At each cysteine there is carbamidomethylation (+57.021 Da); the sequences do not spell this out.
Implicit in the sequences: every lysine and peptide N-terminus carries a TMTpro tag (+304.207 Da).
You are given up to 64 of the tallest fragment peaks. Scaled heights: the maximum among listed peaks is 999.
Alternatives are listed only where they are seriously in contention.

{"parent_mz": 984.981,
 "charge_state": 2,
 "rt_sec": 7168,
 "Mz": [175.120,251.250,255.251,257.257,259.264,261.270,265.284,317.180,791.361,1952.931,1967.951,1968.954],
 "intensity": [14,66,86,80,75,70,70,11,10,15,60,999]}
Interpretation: GQLGNWMSPDEFQR 60%
Measured neutral mass: 1967.947 Da
Fragment matches:
| m/z | ion |
|---|---|
| 175.120 | y1 |
| 791.361 | y6 |
| 1968.954 | prec |

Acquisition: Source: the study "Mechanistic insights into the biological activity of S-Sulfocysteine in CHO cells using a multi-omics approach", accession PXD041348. The sample material stems from Cricetulus griseus. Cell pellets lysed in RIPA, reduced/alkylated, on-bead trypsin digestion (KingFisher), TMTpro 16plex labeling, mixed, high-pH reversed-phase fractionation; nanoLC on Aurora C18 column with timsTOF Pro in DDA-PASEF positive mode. Conditions of this sample: run type: fraction series; strain: CHO-K1 GS; material: cells; extract: tryptic peptides, high pH reversed-phase fraction; fraction: fraction 3. The proteins had been digested by trypsin. The measurements were made on timsTOF Pro.